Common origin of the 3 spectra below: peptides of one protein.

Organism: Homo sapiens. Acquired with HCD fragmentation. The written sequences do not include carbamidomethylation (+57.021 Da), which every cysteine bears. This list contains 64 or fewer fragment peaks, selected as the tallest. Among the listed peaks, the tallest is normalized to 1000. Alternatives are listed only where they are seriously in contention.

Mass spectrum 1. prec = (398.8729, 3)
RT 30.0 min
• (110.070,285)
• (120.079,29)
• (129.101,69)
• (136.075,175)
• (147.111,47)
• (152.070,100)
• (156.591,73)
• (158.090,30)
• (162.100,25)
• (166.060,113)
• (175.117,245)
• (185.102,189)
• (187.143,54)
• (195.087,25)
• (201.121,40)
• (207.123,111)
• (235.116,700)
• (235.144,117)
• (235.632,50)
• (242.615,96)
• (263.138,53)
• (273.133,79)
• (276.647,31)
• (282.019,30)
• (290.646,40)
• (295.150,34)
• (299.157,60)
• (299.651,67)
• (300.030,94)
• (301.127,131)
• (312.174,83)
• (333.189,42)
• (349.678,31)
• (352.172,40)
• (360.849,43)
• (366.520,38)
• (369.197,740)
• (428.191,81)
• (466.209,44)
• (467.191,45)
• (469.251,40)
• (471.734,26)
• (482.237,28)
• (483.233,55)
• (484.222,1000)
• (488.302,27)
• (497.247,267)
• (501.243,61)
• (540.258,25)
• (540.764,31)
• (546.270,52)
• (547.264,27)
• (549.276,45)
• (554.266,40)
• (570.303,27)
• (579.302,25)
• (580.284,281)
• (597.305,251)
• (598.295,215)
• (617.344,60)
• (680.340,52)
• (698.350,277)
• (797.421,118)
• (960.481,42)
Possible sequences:
- PHYVTLDGHR - 99%
Interpreted peaks: immonium H (110.070), immonium Y (136.075), y2(2+) (156.591), y1-17 (158.090), y1 (175.117), y3(2+) (185.102), int(GH) (195.087), int(VT) (201.121), a2 (207.123), b2 (235.116), int(YV-28) (235.144), y4(2+) (242.615), int(YV) (263.138), int(HY-28) (273.133), b5-18(2+) (290.646), y2-17 (295.150), y5(2+) (299.157), b5(2+) (299.651), int(HY) (301.127), y2 (312.174), y6(2+) (349.678), y3-17 (352.172), y9(3+) (366.520), y3 (369.197), y4-18 (466.209), y4-17 (467.191), a4 (469.251), y8-18(2+) (471.734), y4 (484.222), b4 (497.247), int(HYVT) (501.243), y9-17(2+) (540.764), y9(2+) (549.276), b5-18 (580.284), y5 (597.305), b5 (598.295), y6-18 (680.340), y6 (698.350), y7 (797.421), y8 (960.481)

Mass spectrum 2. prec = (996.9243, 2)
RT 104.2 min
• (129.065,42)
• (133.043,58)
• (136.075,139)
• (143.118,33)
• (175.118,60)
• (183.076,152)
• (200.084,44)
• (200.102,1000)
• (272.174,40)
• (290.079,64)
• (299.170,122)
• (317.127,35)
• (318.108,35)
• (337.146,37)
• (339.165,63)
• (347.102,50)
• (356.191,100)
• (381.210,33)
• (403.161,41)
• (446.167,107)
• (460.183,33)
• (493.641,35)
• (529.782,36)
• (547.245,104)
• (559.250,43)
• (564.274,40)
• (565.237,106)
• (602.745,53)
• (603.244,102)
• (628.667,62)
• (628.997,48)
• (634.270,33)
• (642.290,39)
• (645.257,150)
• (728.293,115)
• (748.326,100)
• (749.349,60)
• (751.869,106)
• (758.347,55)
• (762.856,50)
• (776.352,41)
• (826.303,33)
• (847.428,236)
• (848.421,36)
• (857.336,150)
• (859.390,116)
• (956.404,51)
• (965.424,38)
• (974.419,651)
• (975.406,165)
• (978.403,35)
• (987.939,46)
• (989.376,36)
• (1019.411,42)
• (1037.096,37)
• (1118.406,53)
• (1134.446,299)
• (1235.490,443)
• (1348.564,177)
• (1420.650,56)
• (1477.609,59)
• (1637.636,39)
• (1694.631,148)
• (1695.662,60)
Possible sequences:
- AQVGCEITCPENSHYEV - 99%
Interpreted peaks: immonium C(cam) (133.043), immonium Y (136.075), b2-17 (183.076), b2 (200.102), int(CE) (290.079), b3 (299.170), int(VGC) (317.127), b4-17 (339.165), int(GCE) (347.102), b4 (356.191), int(CEI) (403.161), int(VGCE) (446.167), int(GCEI) (460.183), y4 (547.245), y5 (634.270), b6 (645.257), int(PENSHY) (728.293), y6 (748.326), b7 (758.347), b8 (859.390), y8-18 (956.404), y8 (974.419), b9 (1019.411), y9 (1134.446), y10 (1235.490), y11 (1348.564), y12 (1477.609), y13 (1637.636)

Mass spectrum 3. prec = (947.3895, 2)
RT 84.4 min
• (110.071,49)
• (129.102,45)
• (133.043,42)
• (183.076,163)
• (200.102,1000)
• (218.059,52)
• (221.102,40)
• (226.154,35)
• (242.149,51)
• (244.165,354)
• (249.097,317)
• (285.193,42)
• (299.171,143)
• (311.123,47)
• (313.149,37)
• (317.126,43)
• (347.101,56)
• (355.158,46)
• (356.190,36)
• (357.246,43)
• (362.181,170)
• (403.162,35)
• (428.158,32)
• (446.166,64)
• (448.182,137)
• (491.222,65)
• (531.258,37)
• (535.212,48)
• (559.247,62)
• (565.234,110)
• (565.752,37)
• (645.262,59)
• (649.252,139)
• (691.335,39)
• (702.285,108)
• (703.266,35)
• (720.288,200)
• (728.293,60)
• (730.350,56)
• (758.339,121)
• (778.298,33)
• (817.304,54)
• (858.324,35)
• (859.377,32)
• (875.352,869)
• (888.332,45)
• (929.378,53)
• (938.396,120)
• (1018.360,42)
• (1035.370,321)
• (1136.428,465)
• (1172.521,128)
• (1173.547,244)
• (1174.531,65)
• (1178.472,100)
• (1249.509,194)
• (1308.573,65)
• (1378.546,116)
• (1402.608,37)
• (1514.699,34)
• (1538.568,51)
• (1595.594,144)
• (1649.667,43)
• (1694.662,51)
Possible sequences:
- AQVGCEITCPENSHYE - 99%
Interpreted peaks: immonium H (110.071), immonium C(cam) (133.043), b2-17 (183.076), b2 (200.102), int(GC) (218.059), b3 (299.171), y2 (311.123), int(VGC) (317.126), int(GCE) (347.101), b4 (356.190), int(CEI) (403.162), int(VGCE) (446.166), y3 (448.182), y4 (535.212), int(PENSH) (565.234), b6 (645.262), y5 (649.252), int(PENSHY) (728.293), a7 (730.350), b7 (758.339), y6 (778.298), y7-17 (858.324), b8 (859.377), y7 (875.352), p-18(2+) (938.396), y8-17 (1018.360), y8 (1035.370), y9 (1136.428), y10 (1249.509), y11 (1378.546), y12 (1538.568), y13 (1595.594), y14 (1694.662)

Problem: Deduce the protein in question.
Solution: IgGFc-binding protein (FCGBP, Q9Y6R7).